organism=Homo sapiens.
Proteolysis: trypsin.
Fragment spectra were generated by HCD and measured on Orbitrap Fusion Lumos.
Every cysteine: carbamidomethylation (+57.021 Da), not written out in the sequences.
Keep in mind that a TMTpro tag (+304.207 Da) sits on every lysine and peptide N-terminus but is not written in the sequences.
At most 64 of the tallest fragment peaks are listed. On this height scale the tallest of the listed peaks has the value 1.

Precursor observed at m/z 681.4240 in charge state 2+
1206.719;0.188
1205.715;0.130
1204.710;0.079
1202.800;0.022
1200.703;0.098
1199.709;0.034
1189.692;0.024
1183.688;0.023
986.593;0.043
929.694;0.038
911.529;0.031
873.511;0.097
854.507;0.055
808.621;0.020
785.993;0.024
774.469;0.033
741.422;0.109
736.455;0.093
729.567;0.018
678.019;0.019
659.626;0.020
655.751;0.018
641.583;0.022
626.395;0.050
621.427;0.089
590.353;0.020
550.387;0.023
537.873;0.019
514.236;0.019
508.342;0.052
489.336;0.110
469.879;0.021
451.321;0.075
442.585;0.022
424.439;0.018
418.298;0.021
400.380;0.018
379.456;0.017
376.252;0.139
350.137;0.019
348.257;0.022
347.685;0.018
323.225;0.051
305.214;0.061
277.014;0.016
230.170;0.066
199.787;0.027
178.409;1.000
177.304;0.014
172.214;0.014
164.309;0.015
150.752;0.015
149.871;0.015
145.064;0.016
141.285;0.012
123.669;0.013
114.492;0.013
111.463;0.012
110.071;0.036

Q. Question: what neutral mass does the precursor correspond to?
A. 1360.833 Da. Working: subtract the proton mass 1.00728 from the m/z, then multiply by 2.

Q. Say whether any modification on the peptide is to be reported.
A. No.

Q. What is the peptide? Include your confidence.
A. AIHDLGK (near certain, 99%)

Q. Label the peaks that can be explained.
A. 110.071 [imm. H] | 305.214 [tag ion] | 348.257 [a1] | 376.252 [b1] | 451.321 [y1] | 489.336 [b2] | 508.342 [y2] | 621.427 [y3] | 626.395 [b3] | 736.455 [y4] | 741.422 [b4] | 854.507 [b5] | 873.511 [y5] | 911.529 [b6] | 986.593 [y6]

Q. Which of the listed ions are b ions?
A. b1, b2, b3, b4, b5 and b6.